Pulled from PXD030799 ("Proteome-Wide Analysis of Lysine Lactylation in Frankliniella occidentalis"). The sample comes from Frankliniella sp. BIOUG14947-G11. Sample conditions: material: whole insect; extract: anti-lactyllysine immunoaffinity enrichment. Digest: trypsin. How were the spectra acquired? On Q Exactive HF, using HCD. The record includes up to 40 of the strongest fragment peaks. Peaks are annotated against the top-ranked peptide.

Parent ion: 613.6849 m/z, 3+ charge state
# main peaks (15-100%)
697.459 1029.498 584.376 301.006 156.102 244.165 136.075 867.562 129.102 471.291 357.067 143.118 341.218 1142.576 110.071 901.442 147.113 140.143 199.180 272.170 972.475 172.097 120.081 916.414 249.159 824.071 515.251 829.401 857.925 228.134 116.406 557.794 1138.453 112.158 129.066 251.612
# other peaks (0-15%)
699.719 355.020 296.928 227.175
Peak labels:
- y1, 147.113
- y2, 244.165
- y4, 471.291
- y5, 584.376
- y6, 697.459
- y8, 867.562
- b7, 901.442
- b8, 972.475
- b9, 1029.498
- b9^2, 515.251
- b10, 1142.576
- y1-H2O, 129.102
- a2, 249.159
- internal AG, 129.066
- internal II-CO, 199.180
- internal II, 227.175
- internal IN, 228.134
- internal IIN, 341.218
- H immonium, 110.071
- Y immonium, 136.075
Ranking: {"LYAHEK[Lactyl]SAGIIINLPK": "90%"}
Modified residues: lactylation on K6
Formula: C85H139N21O24
Cleavages seen: 8 of 15
Residues the ladder does not order: L1-S7, N13-L14